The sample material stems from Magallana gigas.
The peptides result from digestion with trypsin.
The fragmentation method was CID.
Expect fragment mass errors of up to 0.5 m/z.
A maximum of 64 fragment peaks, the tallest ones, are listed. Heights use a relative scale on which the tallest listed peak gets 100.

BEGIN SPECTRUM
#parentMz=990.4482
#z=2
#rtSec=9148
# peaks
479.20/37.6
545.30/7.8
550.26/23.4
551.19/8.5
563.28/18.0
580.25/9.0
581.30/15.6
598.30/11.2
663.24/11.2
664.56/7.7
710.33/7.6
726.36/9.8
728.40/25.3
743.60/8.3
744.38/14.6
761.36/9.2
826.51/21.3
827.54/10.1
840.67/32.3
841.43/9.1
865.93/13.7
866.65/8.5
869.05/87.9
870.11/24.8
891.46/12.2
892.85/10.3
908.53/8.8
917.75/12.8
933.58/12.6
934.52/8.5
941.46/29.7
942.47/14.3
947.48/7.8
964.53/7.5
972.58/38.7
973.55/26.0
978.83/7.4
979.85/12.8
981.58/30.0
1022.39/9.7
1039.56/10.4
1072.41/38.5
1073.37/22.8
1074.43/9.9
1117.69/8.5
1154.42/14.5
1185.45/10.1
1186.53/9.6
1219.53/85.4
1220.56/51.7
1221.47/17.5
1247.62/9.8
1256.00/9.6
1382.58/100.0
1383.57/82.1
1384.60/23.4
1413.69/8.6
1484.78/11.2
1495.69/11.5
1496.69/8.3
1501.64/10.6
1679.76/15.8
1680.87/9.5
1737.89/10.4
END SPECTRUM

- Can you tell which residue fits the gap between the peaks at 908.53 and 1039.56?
  Observed 131.03, residue mass 131.04, matched to methionine (M).

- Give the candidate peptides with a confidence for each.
  NEGPSLYFMDYLASMNK - 0.99

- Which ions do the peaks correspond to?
  479.20 = y4, 550.26 = y5, 551.19 = y5 iso1, 580.25 = b6-18, 581.30 = b6-17, 598.30 = b6, 663.24 = y6, 744.38 = b7-17, 761.36 = b7, 826.51 = y7, 827.54 = y7 iso1, 840.67 = y14^2+, 869.05 = y15^2+, 891.46 = b8-17, 908.53 = b8, 933.58 = y16^2+, 941.46 = y8, 942.47 = y8 iso1, 981.58 = parent-18^2+, 1022.39 = b9-17, 1039.56 = b9, 1072.41 = y9, 1073.37 = y9 iso1, 1154.42 = b10, 1219.53 = y10, 1220.56 = y10 iso1, 1382.58 = y11, 1383.57 = y11 iso1, 1495.69 = y12, 1496.69 = y12 iso1, 1501.64 = b13, 1679.76 = y14, 1680.87 = y14 iso1